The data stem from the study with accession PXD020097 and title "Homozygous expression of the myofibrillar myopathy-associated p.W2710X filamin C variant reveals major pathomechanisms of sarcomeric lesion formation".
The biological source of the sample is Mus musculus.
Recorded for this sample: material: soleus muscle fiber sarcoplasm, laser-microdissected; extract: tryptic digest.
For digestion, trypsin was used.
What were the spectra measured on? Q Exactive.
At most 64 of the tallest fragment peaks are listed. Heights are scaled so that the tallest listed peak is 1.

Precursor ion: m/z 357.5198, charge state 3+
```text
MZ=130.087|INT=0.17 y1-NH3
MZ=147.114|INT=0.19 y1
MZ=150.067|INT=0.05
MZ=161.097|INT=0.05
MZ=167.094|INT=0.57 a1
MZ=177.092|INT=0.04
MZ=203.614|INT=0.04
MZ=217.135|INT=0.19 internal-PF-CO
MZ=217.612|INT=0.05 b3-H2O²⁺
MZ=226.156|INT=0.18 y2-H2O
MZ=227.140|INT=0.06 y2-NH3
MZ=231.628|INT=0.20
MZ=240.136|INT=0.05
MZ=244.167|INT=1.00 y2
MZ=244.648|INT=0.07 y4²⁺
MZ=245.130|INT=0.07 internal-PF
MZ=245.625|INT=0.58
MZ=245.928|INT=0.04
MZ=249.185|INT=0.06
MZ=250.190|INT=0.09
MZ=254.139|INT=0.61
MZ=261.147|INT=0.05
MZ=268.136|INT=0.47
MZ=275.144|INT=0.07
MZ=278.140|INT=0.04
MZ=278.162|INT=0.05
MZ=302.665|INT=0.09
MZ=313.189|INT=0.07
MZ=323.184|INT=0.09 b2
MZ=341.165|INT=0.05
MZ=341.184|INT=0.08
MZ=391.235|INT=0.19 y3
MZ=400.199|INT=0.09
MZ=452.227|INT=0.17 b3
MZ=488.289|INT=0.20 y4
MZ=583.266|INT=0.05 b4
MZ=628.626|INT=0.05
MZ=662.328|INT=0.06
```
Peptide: [+57.0215]-HKEMPFPK
Certainty: possible, 50%
Other possibilities: H[+57.0215]KEMPFPK, unlikely, 20%; HK[+57.0215]EMPFPK, unlikely, 5%
The site of the modification is ambiguous.
Observed mass: 1069.538 Da